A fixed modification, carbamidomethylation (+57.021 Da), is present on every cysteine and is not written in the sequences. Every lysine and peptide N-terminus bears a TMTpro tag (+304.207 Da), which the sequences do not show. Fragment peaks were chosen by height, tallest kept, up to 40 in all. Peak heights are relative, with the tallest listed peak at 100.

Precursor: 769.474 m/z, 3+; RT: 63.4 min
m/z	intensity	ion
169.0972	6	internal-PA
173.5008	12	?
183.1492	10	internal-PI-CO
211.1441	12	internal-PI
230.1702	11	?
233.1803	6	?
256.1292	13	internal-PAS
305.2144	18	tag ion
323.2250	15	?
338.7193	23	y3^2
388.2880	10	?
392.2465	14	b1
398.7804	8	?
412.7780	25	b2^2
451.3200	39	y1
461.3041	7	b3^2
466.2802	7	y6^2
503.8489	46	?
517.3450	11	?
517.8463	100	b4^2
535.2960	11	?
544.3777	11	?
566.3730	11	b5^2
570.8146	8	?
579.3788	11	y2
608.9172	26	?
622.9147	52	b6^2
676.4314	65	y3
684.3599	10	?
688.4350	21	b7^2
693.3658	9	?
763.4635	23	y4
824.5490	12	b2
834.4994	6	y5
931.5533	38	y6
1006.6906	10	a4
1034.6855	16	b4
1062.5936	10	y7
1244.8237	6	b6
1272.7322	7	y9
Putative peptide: SKPIPIMPASPQK
Chance of being right: 99%
Modified residues: only the fixed ones; Formula: C87[13C]21H183N19[15N]6O26S; Monoisotopic mass: 2305.4013 Da; Backbone bonds with an ion: 12 of 12; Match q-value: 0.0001; Observed mass: 2305.400 Da; Residues the ladder does not order: none

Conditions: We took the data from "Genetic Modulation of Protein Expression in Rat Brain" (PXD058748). Biological source: Rattus norvegicus. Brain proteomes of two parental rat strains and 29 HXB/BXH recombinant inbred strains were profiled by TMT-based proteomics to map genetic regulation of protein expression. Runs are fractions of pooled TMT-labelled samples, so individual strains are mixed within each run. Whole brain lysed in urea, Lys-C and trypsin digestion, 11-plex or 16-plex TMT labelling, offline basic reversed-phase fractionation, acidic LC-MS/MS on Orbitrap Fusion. enzyme=trypsin. Fragment spectra were generated by HCD and measured on Orbitrap Fusion.